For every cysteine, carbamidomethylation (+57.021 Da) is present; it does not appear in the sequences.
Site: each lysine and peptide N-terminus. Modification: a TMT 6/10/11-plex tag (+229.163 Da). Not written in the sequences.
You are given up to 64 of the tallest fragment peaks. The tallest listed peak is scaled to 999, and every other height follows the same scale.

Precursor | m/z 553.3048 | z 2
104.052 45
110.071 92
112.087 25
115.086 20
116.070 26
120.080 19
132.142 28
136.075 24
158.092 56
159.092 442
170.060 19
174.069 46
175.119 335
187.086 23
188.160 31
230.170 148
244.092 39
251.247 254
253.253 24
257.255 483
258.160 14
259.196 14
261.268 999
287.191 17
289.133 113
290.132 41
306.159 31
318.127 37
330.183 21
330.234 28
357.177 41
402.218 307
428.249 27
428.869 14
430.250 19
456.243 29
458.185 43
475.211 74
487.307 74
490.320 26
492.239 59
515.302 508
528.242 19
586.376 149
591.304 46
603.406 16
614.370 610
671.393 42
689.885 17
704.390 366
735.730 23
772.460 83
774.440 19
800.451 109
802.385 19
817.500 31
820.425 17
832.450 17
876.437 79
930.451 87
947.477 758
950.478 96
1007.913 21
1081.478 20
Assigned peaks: 104.05 is M immonium, 112.09 is R-NH3 immonium, 158.09 is y(1)-NH3, 159.09 is W immonium, 175.12 is y(1), 230.17 is intact tag, 259.20 is a(1), 287.19 is b(1), 289.13 is y(2)-NH3, 290.13 is internal-WM-CO, 306.16 is y(2), 318.13 is internal-WM, 402.22 is b(2), 475.21 is y(3)-NH3, 487.31 is a(3), 492.24 is y(3), 515.30 is b(3), 586.38 is a(4), 591.30 is y(4), 614.37 is b(4), 704.39 is y(5), 772.46 is a(5), 800.45 is b(5), 802.39 is y(6)-NH3
Matches: {"GDLVWMR": "firm, 99%"}
Modified residues: only the fixed ones | Chemical formula: C47[13C]4H81N12[15N]O12S | Calculated mass: 1104.5953 Da | Precursor mass error: -0.2 ppm | Bonds covered: 6 of 6 | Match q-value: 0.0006 | Precursor neutral mass: 1104.595 Da

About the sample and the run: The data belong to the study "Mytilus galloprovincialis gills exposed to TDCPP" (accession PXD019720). This one is from Mytilus galloprovincialis. The proteins were cleaved with trypsin. Run on LTQ Orbitrap Elite.